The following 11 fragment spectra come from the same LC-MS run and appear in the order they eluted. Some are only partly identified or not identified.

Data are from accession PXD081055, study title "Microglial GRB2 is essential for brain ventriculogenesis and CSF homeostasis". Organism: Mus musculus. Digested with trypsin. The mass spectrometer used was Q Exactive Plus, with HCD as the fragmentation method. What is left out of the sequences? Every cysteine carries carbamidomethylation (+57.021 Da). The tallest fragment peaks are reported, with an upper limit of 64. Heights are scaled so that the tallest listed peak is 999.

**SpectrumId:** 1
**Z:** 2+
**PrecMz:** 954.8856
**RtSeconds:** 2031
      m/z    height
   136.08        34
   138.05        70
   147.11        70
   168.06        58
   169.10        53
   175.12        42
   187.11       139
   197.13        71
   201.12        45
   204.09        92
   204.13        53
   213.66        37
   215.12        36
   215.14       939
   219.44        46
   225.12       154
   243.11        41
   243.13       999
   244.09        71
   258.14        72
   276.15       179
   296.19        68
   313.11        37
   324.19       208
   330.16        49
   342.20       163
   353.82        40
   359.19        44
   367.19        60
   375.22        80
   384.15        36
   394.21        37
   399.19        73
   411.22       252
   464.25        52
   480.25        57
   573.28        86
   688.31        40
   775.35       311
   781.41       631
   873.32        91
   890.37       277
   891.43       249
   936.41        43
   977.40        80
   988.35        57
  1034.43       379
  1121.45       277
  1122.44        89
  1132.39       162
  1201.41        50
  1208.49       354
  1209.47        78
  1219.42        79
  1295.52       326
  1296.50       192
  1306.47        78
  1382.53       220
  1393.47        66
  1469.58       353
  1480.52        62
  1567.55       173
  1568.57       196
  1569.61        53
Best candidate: ELVSSSSSGSDSDS[+79.9663]EVEK
Chance of being right: 95%
Calculated monoisotopic mass: 1907.7521 Da | Protein: Activated RNA polymerase II transcriptional coactivator p15 (Sub1, P11031)
Ions assigned: [(147.11, "y_1"), (169.10, "internal VS-H2O"), (187.11, "internal VS"), (215.14, "a_2"), (225.12, "b_2-H2O"), (243.13, "b_2"), (258.14, "y_2-H2O"), (276.15, "y_2"), (324.19, "b_3-H2O"), (342.20, "b_3"), (375.22, "y_3"), (411.22, "b_4-H2O"), (573.28, "y_5-H3PO4"), (688.31, "y_6-H3PO4"), (775.35, "y_7-H3PO4"), (873.32, "y_7"), (890.37, "y_17 2+"), (977.40, "y_9-H3PO4"), (988.35, "y_8"), (1034.43, "y_10-H3PO4"), (1121.45, "y_11-H3PO4"), (1132.39, "y_10"), (1201.41, "y_11-H2O"), (1208.49, "y_12-H3PO4"), (1219.42, "y_11"), (1295.52, "y_13-H3PO4"), (1306.47, "y_12"), (1382.53, "y_14-H3PO4"), (1393.47, "y_13"), (1469.58, "y_15-H3PO4"), (1480.52, "y_14"), (1567.55, "y_15")]

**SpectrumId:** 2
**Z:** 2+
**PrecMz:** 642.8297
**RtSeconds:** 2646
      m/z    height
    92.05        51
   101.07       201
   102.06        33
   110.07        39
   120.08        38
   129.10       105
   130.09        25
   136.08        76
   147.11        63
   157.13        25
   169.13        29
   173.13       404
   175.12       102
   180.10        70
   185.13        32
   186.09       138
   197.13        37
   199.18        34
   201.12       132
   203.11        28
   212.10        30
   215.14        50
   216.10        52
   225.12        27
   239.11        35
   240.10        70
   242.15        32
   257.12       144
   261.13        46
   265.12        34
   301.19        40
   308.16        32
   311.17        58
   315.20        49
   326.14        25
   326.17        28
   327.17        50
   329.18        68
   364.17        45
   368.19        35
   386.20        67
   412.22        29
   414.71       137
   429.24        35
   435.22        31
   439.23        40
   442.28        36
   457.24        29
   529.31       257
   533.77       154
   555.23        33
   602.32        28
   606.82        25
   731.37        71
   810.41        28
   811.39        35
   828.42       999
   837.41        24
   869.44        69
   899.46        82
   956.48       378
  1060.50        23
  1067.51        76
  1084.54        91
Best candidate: SIQGAPSDSGPLR
Chance of being right: 99%
Calculated monoisotopic mass: 1283.6470 Da
Ions assigned: [(101.07, "Imm-Q"), (173.13, "a_2"), (175.12, "y_1"), (186.09, "internal QG"), (201.12, "b_2"), (242.15, "internal IQ"), (257.12, "internal QGA"), (301.19, "a_3"), (311.17, "b_3-H2O"), (329.18, "b_3"), (368.19, "b_4-H2O"), (386.20, "b_4"), (414.71, "y_8 2+"), (429.24, "a_5"), (439.23, "b_5-H2O"), (442.28, "y_4"), (457.24, "b_5"), (529.31, "y_5"), (533.77, "y_11-H2O 2+"), (731.37, "y_7"), (810.41, "y_8-H2O"), (811.39, "y_8-NH3"), (828.42, "y_8"), (899.46, "y_9"), (956.48, "y_10"), (1067.51, "y_11-NH3"), (1084.54, "y_11")]

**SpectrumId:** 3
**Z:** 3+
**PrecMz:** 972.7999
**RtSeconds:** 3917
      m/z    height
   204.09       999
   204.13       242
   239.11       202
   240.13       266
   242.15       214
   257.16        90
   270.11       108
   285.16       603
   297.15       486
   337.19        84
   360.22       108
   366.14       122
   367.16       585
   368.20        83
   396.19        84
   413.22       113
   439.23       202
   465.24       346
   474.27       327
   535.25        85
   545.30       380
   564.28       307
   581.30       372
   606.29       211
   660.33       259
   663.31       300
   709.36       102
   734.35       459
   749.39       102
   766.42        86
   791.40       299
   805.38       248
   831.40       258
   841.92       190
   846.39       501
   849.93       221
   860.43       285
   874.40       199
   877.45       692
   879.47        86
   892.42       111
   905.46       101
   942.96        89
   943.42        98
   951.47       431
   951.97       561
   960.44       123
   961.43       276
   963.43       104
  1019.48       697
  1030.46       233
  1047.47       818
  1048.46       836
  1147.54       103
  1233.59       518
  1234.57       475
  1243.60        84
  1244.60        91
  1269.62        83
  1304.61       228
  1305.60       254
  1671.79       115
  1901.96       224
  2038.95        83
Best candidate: GNLQPAPAQPPGDPAAQASVSNGEDAGGGVGK via the M+2 peak
Chance of being right: 50%
Other contenders: GNLQPAPAQPPGDPAAQASVSN[+0.9840]GEDAGGGVGK via the M+1 peak (45%)
Protein: Ubiquitin domain-containing protein UBFD1 (Ubfd1, Q78JW9)
Ions assigned under the best match: [(204.13, "y_2"), (240.13, "internal APA"), (242.15, "internal LQ"), (257.16, "a_3"), (270.11, "internal PGD"), (285.16, "b_3"), (297.15, "internal QPA"), (337.19, "internal PAPA"), (360.22, "y_4"), (367.16, "internal PPGD"), (368.20, "internal APAQ"), (396.19, "b_4-NH3"), (413.22, "b_4"), (439.23, "internal PAAQA"), (465.24, "internal PAPAQ"), (474.27, "y_6"), (535.25, "internal PPGDPA"), (545.30, "y_7"), (564.28, "b_6-NH3"), (581.30, "b_6"), (660.33, "y_8"), (749.39, "b_8"), (846.39, "y_10"), (860.43, "b_9-NH3"), (877.45, "b_9"), (943.42, "y_11-NH3"), (960.44, "y_11"), (1019.48, "y_23 2+"), (1047.47, "y_12"), (1243.60, "b_13"), (1244.60, "b_13 13C"), (1304.61, "y_15"), (1305.60, "y_15 13C"), (1671.79, "y_19")]

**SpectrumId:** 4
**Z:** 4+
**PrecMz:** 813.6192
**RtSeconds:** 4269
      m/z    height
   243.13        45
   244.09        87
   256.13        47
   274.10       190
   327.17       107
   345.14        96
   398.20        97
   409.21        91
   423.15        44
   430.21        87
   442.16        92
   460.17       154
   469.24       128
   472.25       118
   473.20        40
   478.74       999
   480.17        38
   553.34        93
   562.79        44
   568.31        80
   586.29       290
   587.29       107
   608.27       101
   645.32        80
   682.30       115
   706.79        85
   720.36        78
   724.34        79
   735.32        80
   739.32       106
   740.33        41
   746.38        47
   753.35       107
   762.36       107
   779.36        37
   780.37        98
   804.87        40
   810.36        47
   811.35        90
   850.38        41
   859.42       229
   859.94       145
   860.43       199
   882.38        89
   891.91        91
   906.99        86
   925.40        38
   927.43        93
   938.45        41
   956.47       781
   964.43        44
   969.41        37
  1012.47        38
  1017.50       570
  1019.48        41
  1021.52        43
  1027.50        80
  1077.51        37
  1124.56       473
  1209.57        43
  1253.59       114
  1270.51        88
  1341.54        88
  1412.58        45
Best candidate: GEGESPPVN[+0.9840]GTDEAAGATGDAIEPAPPSQEAEAK via the M+1 peak
Chance of being right: 90%
Calculated monoisotopic mass: 3249.4433 Da | Protein: MARCKS-related protein (Marcksl1, P28667)
Ions assigned: [(243.13, "internal IE"), (244.09, "b_3"), (274.10, "internal GES"), (345.14, "internal SQE"), (409.21, "internal PPVN[+0.9840]"), (430.21, "y_8 2+"), (442.16, "b_5-H2O"), (460.17, "b_5"), (478.74, "y_9 2+"), (562.79, "y_11 2+"), (735.32, "b_8-H2O"), (753.35, "b_8"), (762.36, "y_7"), (859.42, "y_8"), (925.40, "b_10"), (938.45, "y_9-H2O"), (956.47, "y_9"), (1027.50, "y_10"), (1124.56, "y_11"), (1253.59, "y_12"), (1270.51, "b_13"), (1341.54, "b_14"), (1412.58, "b_15")]

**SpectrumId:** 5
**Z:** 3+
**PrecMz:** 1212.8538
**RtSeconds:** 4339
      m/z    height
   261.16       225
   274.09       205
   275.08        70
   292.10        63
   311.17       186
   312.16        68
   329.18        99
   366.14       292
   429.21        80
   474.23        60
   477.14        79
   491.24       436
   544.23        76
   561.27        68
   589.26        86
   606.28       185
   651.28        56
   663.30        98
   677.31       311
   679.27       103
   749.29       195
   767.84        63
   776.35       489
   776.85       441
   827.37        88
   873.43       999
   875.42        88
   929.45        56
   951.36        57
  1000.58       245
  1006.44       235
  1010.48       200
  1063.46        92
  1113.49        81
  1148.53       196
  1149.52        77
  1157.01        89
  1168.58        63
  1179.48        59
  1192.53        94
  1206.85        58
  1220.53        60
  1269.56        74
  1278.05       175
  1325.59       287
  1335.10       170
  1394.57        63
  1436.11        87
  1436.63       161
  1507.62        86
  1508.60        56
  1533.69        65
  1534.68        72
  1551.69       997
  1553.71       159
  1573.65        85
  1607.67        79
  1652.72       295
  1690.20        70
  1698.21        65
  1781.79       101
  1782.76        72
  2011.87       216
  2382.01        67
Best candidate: QISYNCSDLDQSN[+0.9840]VTEETPEGEEHPVADTENK
Chance of being right: 85%
Calculated monoisotopic mass: 3635.5329 Da | Protein: SERPINE1 mRNA-binding protein 1 (Serbp1, Q9CY58)
Ions assigned: [(261.16, "y_2"), (275.08, "internal NC"), (311.17, "b_3-H2O"), (312.16, "b_3-NH3"), (329.18, "b_3"), (474.23, "b_4-H2O"), (477.14, "internal NCSD"), (491.24, "y_4"), (561.27, "y_10-H2O 2+"), (589.26, "b_5-NH3"), (606.28, "y_5"), (663.30, "y_12 2+"), (677.31, "y_6"), (679.27, "internal PEGEEH"), (749.29, "b_6-NH3"), (767.84, "y_14-NH3 2+"), (776.35, "y_14 2+"), (873.43, "y_8"), (951.36, "b_8-NH3"), (1006.44, "y_18 2+"), (1010.48, "y_9"), (1063.46, "b_9-H2O"), (1113.49, "y_20 2+"), (1157.01, "y_21 2+"), (1179.48, "b_10-NH3"), (1206.85, "prec-H2O 3+"), (1269.56, "y_23-H2O 2+"), (1325.59, "y_12"), (1335.10, "y_24 2+"), (1394.57, "b_12-NH3"), (1436.11, "y_26 2+"), (1436.63, "y_13-H2O"), (1507.62, "b_27-NH3 2+"), (1508.60, "b_13-H2O"), (1533.69, "y_14-H2O"), (1534.68, "y_14-NH3"), (1551.69, "y_14"), (1573.65, "b_28 2+"), (1607.67, "b_14-H2O"), (1652.72, "y_15"), (1698.21, "y_30 2+"), (1781.79, "y_16"), (2011.87, "y_18")]

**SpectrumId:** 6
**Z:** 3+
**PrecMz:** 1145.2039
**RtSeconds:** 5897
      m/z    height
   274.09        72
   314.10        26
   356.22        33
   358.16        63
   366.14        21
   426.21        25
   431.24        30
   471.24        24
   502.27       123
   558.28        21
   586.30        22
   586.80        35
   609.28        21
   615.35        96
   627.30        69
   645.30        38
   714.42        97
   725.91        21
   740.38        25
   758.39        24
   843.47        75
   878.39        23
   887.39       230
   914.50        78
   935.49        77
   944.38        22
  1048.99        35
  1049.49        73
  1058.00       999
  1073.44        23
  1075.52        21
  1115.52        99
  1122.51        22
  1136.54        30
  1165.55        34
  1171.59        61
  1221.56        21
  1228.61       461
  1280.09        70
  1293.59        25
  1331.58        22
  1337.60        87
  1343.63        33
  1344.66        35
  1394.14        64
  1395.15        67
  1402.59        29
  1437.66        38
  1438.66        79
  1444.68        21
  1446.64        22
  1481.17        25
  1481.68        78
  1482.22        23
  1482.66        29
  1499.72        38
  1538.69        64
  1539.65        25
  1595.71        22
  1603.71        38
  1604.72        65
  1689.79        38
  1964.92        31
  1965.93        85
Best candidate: LLEDSSLDTEVDPGRDSSATDGPCAEVLAQQR via the M+2 peak
Chance of being right: 99%
Calculated monoisotopic mass: 3430.5794 Da | Protein: RasGAP-activating-like protein 1 (Rasal1, Q9Z268)
Ions assigned: [(356.22, "b_3"), (358.16, "internal LED"), (426.21, "internal DPGR"), (431.24, "y_3"), (471.24, "b_4"), (502.27, "y_4"), (558.28, "b_5"), (586.30, "y_10 2+"), (586.80, "y_10 2+ 13C"), (615.35, "y_5"), (627.30, "b_6-H2O"), (645.30, "b_6"), (714.42, "y_6"), (740.38, "b_7-H2O"), (758.39, "b_7"), (843.47, "y_7"), (914.50, "y_8"), (1048.99, "y_20-H2O 2+"), (1049.49, "y_20-NH3 2+"), (1058.00, "y_20 2+"), (1115.52, "y_21 2+"), (1171.59, "y_10"), (1228.61, "y_11"), (1280.09, "y_24 2+"), (1337.60, "y_25 2+"), (1343.63, "y_12"), (1394.14, "y_26 2+"), (1437.66, "y_27 2+"), (1444.68, "y_13"), (1481.17, "y_28 2+"), (1481.68, "y_28 2+ 13C"), (1538.69, "y_29 2+"), (1689.79, "y_16")]

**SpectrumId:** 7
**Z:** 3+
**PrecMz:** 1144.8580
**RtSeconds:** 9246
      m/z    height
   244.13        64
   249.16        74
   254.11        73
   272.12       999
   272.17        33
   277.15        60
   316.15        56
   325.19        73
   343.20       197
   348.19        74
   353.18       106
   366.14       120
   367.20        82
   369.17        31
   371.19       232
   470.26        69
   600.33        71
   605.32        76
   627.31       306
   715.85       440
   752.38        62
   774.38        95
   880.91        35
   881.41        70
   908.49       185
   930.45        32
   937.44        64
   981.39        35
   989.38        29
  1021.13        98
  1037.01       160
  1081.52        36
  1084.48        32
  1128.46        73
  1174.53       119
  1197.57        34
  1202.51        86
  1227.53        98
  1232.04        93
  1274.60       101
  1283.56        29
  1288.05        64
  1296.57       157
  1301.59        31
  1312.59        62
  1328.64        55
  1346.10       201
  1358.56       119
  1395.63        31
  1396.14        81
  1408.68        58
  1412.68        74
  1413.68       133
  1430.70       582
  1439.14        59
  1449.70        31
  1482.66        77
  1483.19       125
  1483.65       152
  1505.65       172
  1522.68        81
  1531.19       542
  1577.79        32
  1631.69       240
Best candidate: AAEVPSSVVEDCDNVVTGGDPFYDRFPWFR via the M+1 peak
Chance of being right: 99%
Calculated monoisotopic mass: 3430.5565 Da | Protein: Kinesin-like protein KIF1A (Kif1a, P33173)
Ions assigned: [(244.13, "a_3"), (254.11, "b_3-H2O"), (272.12, "b_3"), (343.20, "a_4"), (353.18, "b_4-H2O"), (371.19, "b_4"), (470.26, "internal PSSVV"), (605.32, "y_4"), (715.85, "y_10 2+"), (752.38, "y_5"), (880.91, "y_14 2+"), (881.41, "y_14 2+ 13C"), (908.49, "y_6"), (930.45, "y_15 2+"), (1037.01, "y_17 2+"), (1174.53, "y_19 2+"), (1232.04, "y_20 2+"), (1288.05, "y_21-NH3 2+"), (1296.57, "y_21 2+"), (1346.10, "y_22 2+"), (1395.63, "y_23 2+"), (1396.14, "y_23 2+ 13C"), (1412.68, "y_10-H2O"), (1413.68, "y_10-NH3"), (1430.70, "y_10"), (1439.14, "y_24 2+"), (1482.66, "y_25 2+"), (1522.68, "y_26-NH3 2+"), (1531.19, "y_26 2+")]

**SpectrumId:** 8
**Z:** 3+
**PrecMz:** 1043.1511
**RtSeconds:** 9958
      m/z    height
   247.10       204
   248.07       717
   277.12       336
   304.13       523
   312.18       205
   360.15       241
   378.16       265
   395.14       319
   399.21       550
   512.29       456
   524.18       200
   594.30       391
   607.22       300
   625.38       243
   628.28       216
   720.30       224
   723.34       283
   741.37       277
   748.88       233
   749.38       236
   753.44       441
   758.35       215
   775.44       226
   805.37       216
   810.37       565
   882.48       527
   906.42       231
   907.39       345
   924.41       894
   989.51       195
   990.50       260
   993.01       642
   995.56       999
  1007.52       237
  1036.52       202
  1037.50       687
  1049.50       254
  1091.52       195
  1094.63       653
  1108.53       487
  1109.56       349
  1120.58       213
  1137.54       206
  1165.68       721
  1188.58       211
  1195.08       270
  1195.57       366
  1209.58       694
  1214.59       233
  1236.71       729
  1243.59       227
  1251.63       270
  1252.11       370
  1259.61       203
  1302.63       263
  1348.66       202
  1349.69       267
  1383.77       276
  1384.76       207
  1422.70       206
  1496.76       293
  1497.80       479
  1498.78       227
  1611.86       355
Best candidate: SCFETIDDSSPEFNNFAAVLEQILSHR via the M+1 peak
Chance of being right: 95%
Calculated monoisotopic mass: 3125.4400 Da | Protein: RUN domain-containing protein 3B (Rundc3b, Q6PDC0)
Ions assigned: [(248.07, "b_2"), (277.12, "internal FE"), (312.18, "y_2"), (360.15, "internal FET-H2O"), (378.16, "internal FET"), (395.14, "b_3"), (399.21, "y_3"), (512.29, "y_4"), (524.18, "b_4"), (607.22, "b_5-H2O"), (625.38, "y_5"), (720.30, "b_6-H2O"), (753.44, "y_6"), (882.48, "y_7"), (993.01, "y_17 2+"), (995.56, "y_8"), (1036.52, "y_18 2+"), (1094.63, "y_9"), (1137.54, "y_20 2+"), (1165.68, "y_10"), (1195.08, "y_21 2+"), (1236.71, "y_11"), (1251.63, "y_22 2+"), (1383.77, "y_12"), (1497.80, "y_13"), (1611.86, "y_14")]

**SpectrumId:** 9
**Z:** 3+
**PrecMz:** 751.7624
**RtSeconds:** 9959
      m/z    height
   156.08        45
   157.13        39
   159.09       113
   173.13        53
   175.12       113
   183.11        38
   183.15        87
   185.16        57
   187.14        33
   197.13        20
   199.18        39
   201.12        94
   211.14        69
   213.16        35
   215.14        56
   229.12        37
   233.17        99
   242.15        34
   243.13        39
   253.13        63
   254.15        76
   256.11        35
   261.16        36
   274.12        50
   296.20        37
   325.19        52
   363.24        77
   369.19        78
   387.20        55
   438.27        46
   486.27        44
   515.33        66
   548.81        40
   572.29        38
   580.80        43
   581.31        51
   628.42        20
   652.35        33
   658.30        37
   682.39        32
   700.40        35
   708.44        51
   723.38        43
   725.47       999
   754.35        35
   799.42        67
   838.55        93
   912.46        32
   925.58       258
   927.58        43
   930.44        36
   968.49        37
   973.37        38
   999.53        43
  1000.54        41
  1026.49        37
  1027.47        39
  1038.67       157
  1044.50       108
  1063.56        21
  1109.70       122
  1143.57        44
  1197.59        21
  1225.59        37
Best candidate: WSLVTLDDNVALSIPLNLIR via the M+1 peak
Chance of being right: 99%
Calculated monoisotopic mass: 2251.2576 Da | Protein: Transmembrane protein 132B (Tmem132b, F7BAB2)
Ions assigned: [(159.09, "Imm-W"), (173.13, "internal SL-CO"), (175.12, "y_1"), (183.11, "internal SL-H2O"), (183.15, "internal IP-CO"), (185.16, "internal LV-CO"), (187.14, "internal TL-CO"), (197.13, "internal TL-H2O"), (201.12, "internal SL"), (211.14, "internal IP"), (213.16, "internal LV"), (215.14, "internal TL"), (229.12, "internal LD"), (256.11, "b_2-H2O"), (274.12, "b_2"), (325.19, "internal PLN"), (363.24, "y_6 2+"), (369.19, "b_3-H2O"), (387.20, "b_3"), (438.27, "internal IPLN"), (486.27, "b_4"), (515.33, "y_4"), (628.42, "y_5"), (682.39, "b_6-H2O"), (700.40, "b_6"), (708.44, "y_6-NH3"), (725.47, "y_6"), (838.55, "y_7"), (925.58, "y_8"), (1026.49, "b_9-H2O"), (1027.47, "b_9-NH3"), (1038.67, "y_9"), (1044.50, "b_9"), (1109.70, "y_10"), (1143.57, "b_10")]

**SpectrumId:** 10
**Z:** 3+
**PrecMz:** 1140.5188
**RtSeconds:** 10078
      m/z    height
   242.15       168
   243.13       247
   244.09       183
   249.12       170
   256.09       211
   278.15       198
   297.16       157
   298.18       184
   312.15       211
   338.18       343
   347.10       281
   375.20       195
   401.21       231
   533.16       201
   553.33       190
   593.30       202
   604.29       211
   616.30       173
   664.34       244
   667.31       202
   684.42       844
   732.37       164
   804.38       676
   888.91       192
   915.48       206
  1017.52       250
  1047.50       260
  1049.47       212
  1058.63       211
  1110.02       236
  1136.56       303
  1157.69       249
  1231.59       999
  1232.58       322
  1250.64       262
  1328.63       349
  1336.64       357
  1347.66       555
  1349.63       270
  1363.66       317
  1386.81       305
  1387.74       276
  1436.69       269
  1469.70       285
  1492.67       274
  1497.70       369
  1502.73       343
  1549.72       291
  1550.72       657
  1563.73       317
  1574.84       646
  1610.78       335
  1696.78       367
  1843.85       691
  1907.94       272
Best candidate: GCEADITPEDLFNIFFGGGFPSGSVHSFSNGR via the M+1 peak
Chance of being right: 85%
Calculated monoisotopic mass: 3417.5361 Da | Protein: DnaJ homolog subfamily B member 14 (Dnajb14, Q149L6)
Ions assigned: [(347.10, "b_3"), (375.20, "internal LFN"), (533.16, "b_5"), (616.30, "y_12 2+"), (667.31, "y_6"), (804.38, "y_7"), (1047.50, "y_10"), (1231.59, "y_12"), (1336.64, "y_25 2+"), (1492.67, "y_15"), (1549.72, "y_16"), (1550.72, "y_16 13C"), (1696.78, "y_17"), (1843.85, "y_18")]

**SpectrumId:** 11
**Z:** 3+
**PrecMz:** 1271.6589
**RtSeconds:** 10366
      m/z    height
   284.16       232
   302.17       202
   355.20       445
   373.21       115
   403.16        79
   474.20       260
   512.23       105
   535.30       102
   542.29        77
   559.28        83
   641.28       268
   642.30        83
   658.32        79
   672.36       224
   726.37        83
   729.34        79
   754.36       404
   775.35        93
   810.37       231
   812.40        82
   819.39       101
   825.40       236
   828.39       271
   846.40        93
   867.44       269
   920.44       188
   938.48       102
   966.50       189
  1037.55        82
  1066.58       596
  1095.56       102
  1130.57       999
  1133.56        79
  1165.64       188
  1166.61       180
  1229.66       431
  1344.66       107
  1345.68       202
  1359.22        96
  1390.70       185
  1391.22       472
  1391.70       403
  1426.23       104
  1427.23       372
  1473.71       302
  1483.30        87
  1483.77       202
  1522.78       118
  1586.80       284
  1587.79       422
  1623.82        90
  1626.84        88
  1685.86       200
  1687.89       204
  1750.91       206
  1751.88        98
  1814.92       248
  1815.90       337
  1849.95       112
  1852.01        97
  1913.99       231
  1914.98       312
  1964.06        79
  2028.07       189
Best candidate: TVTAWDTAIAPLDGEELIVEVLEDVPLTM[+15.9949]HNFVR via the M+3 peak
Chance of being right: 99%
Calculated monoisotopic mass: 3808.9233 Da | Protein: Serine/threonine-protein kinase A-Raf (Araf, P04627)
Ions assigned: [(284.16, "b_3-H2O"), (302.17, "b_3"), (355.20, "b_4-H2O"), (373.21, "b_4"), (403.16, "internal WDT"), (474.20, "internal TAWD"), (535.30, "y_4"), (559.28, "b_5"), (641.28, "internal PLDGEE"), (672.36, "y_5"), (775.35, "b_7"), (819.39, "y_6"), (828.39, "b_8-H2O"), (846.40, "b_8"), (920.44, "y_7"), (1066.58, "y_9-CH4SO"), (1130.57, "y_9"), (1165.64, "y_10-CH4SO"), (1229.66, "y_10"), (1344.66, "y_11"), (1390.70, "y_24 2+"), (1426.23, "y_25 2+"), (1473.71, "y_12"), (1586.80, "y_13"), (1685.86, "y_14"), (1750.91, "y_15-CH4SO"), (1814.92, "y_15"), (1815.90, "y_15 13C"), (1913.99, "y_16"), (1914.98, "y_16 13C")]